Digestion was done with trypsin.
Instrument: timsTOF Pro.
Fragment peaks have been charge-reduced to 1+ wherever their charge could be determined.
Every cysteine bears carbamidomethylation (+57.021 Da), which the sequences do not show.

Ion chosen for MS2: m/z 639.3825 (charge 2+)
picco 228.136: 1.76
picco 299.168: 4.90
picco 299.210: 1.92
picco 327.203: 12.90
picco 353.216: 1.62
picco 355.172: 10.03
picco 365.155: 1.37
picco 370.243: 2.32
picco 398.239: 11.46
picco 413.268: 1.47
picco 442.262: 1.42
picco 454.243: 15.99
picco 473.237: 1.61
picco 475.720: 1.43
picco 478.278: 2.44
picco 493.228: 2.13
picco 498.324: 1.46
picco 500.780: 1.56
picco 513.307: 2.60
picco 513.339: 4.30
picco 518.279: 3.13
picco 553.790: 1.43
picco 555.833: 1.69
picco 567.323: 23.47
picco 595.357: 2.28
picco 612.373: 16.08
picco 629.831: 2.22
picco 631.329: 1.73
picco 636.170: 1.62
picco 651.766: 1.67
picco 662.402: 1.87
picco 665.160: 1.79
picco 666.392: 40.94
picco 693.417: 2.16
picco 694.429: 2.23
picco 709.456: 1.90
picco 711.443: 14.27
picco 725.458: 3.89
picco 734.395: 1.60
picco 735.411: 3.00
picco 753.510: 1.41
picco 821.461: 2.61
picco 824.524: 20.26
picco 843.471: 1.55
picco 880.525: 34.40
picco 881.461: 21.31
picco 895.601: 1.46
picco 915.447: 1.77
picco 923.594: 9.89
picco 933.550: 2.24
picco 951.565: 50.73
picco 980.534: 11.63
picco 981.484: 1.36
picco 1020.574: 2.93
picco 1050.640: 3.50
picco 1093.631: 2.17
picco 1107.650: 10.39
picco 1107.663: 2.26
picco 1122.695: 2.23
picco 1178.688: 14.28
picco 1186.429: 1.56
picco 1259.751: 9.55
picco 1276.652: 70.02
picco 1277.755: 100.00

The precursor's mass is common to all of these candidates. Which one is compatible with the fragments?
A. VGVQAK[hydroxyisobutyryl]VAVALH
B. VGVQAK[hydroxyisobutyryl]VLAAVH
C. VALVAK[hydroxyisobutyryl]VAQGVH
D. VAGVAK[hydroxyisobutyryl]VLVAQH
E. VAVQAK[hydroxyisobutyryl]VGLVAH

Answer: D

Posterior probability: 90%
Annotation:
m/z 1277.755: prec
m/z 951.565: y(8)
m/z 666.392: y(6)
m/z 880.525: y(7)
m/z 567.323: y(5)
m/z 824.524: b(8)
m/z 612.373: b(6)
m/z 454.243: y(4)
m/z 1178.688: y(11)
m/z 711.443: b(7)
m/z 327.203: b(4)
m/z 398.239: b(5)
m/z 1107.650: y(10)
m/z 355.172: y(3)
m/z 923.594: b(9)
m/z 1050.640: y(9)
m/z 370.243: a(5)
m/z 1122.695: b(11)
m/z 299.210: a(4)
m/z 228.136: b(3)
m/z 895.601: a(9)